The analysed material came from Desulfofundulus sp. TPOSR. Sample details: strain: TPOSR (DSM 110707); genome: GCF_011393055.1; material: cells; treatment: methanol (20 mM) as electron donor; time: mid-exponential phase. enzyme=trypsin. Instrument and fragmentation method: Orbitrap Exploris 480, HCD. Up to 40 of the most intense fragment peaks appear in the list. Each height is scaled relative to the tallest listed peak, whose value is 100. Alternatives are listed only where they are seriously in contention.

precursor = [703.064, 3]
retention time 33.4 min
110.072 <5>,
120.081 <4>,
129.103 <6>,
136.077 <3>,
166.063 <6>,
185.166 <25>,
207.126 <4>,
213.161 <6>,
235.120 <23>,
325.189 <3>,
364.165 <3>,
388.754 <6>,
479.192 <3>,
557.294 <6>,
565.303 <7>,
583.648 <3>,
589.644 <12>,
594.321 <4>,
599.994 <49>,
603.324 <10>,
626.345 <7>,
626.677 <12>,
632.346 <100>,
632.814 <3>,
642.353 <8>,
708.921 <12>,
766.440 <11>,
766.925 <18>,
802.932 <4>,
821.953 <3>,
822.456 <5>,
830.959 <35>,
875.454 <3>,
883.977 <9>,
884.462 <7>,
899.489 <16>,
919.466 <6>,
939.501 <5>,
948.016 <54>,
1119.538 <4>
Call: VIPHEDGILLEDIFGRRK (confidence 90%)
Calculated mass: 2106.1586 Da | Cleavages seen: 6 of 17 | Neutral mass: 2106.170 Da | Order not shown by the fragments: V1-I2, G7-D12, I13-K18
Peak identities: 388.75: y6^2 | 708.92: y12^2 | 766.44: y13^2 | 830.96: y14^2 | 899.49: y15^2 | 599.99: y15^3 | 948.02: y16^2 | 632.35: y16^3 | 213.16: b2 | 129.10: y1-18 | 821.95: y14-18^2 | 822.46: y14-17^2 | 939.50: y16-17^2 | 185.17: a2 | 364.17: PHE internal | 479.19: PHED internal | 110.07: Imm-H | 120.08: Imm-F